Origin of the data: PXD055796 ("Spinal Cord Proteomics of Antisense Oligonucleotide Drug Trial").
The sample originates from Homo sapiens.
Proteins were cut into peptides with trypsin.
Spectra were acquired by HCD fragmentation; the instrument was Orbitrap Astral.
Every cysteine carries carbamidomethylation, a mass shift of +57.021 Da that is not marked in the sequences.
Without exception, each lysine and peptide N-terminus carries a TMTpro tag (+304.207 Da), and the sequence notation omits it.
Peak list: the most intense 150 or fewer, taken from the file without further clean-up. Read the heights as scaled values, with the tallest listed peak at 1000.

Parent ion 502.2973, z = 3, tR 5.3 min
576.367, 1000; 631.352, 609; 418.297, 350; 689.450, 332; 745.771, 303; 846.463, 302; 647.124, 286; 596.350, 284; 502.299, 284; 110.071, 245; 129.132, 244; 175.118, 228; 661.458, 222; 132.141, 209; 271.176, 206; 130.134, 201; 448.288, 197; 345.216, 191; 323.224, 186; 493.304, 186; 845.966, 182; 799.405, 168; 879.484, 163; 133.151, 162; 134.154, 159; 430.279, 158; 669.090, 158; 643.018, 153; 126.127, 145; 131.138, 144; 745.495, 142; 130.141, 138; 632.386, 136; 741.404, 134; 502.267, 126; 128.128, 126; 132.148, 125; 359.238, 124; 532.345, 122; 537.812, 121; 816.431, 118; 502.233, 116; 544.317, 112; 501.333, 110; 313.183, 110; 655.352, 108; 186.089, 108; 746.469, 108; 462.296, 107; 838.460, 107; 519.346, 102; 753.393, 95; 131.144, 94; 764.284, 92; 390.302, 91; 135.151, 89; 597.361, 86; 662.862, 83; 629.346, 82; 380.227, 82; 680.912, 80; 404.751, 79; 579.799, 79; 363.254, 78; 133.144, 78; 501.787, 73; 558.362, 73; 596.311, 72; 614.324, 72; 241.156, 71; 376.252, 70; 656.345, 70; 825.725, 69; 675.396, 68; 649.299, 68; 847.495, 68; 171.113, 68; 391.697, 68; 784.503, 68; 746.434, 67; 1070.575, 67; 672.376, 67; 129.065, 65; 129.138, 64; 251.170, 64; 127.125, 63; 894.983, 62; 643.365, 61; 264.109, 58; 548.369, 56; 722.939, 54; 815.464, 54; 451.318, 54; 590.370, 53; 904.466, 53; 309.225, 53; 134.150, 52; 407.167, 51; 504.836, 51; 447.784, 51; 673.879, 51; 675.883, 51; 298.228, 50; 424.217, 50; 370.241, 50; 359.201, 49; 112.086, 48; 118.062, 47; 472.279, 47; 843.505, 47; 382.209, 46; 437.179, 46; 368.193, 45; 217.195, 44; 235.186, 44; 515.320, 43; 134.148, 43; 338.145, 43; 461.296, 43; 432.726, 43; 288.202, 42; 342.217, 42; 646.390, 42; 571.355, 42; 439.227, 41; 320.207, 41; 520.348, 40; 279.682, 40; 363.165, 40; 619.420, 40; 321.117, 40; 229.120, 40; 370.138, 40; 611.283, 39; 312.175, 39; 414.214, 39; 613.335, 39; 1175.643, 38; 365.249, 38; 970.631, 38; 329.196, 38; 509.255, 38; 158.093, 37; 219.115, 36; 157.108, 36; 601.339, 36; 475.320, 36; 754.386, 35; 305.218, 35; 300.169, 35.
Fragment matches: imm R-NH3 at 112.086 | reporter ion at 126.127 | reporter ion at 127.125 | reporter ion at 128.128 | reporter ion at 129.132 | reporter ion at 129.138 | reporter ion at 130.134 | reporter ion at 130.141 | reporter ion at 131.138 | reporter ion at 131.144 | reporter ion at 132.141 | reporter ion at 132.148 | reporter ion at 133.144 | reporter ion at 133.151 | reporter ion at 134.148 | reporter ion at 134.150 | reporter ion at 134.154 | reporter ion at 135.151 | y(1)-H2O at 157.108 | y(1)-NH3 at 158.093 | y(1) at 175.118 | y(2)-NH3 at 271.176 | y(2) at 288.202 | y(3)-NH3 at 342.217 | y(3) at 359.238 | a(1) at 390.302 | b(1) at 418.297 | y(4) at 430.279 | precursor+++ at 502.299 | b(2) at 519.346 | b(2) iso1 at 520.348 | y(5) at 544.317 | a(3) at 548.369 | b(3)-H2O at 558.362 | b(3) at 576.367 | y(6)-H2O at 613.335 | y(6)-NH3 at 614.324 | y(6) at 631.352 | a(4) at 661.458 | b(4) at 689.450 | y(7)-H2O at 741.404 | b(5) at 746.469 | y(8)-NH3 at 799.405 | y(8) at 816.431
Best hit: LTGLGQSNAALR (confident)
Modified residues: only the fixed ones
Calculated mass: 1503.8694 Da
Precursor mass error: +0.5 ppm
Intensity explained: 45%
Cleavages seen: 11 of 11
Source protein: Golgin subfamily A member 3 (GOLGA3, Q08378)
Precursor neutral mass: 1503.870 Da